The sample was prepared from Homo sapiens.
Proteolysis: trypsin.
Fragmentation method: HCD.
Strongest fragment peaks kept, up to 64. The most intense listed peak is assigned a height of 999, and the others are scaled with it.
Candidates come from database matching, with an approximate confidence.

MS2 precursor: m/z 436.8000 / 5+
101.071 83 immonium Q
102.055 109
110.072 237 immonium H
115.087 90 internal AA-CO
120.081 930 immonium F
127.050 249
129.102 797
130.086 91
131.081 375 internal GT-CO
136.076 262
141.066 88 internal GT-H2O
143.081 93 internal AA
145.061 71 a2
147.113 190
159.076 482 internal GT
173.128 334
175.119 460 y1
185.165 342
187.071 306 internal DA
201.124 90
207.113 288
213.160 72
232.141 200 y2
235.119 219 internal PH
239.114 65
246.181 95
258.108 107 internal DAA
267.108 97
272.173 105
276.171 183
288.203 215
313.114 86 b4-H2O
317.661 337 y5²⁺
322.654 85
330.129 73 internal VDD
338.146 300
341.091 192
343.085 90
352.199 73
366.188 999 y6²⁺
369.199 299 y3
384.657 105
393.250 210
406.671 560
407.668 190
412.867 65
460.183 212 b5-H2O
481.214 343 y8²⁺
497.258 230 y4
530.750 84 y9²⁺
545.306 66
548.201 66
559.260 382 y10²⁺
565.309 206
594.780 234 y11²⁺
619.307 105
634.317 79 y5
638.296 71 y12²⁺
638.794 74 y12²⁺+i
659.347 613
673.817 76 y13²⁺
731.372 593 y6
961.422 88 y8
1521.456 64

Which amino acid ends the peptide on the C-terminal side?
The residue is arginine (R).

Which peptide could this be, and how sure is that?
1. GDGTFVDAAASAGVDDPHQHGR, probability 99%

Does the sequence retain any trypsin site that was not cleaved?
None present.